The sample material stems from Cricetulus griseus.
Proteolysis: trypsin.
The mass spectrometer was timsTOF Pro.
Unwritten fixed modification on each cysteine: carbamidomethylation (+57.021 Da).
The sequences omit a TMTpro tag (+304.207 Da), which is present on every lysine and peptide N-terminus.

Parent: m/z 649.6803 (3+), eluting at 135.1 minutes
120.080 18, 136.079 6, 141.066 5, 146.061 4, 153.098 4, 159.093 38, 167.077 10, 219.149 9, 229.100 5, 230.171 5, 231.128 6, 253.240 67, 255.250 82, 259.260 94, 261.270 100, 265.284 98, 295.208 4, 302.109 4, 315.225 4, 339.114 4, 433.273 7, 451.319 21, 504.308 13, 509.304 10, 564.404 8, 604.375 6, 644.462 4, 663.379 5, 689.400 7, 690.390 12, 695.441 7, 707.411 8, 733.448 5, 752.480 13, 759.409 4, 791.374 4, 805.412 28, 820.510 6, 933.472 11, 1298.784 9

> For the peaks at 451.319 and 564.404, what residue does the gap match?
The gap is 113.085, which matches leucine or isoleucine (L/I), residue mass 113.084.

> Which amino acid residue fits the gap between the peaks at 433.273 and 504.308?
The step is 71.035; alanine (A) has residue mass 71.037 and matches it.

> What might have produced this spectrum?
QAWDQMMSTLK [very strong]

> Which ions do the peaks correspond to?
| m/z | ion |
|---|---|
| 159.093 | imm. W |
| 433.273 | b1+ |
| 451.319 | y1+ |
| 504.308 | b2+ |
| 564.404 | y2+ |
| 690.390 | b3+ |
| 752.480 | y4+ |
| 805.412 | b4+ |
| 933.472 | b5+ |

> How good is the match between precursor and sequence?
-3.1 ppm, based on a calculated m/z of 649.6823.

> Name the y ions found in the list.
y1, y2 and y4.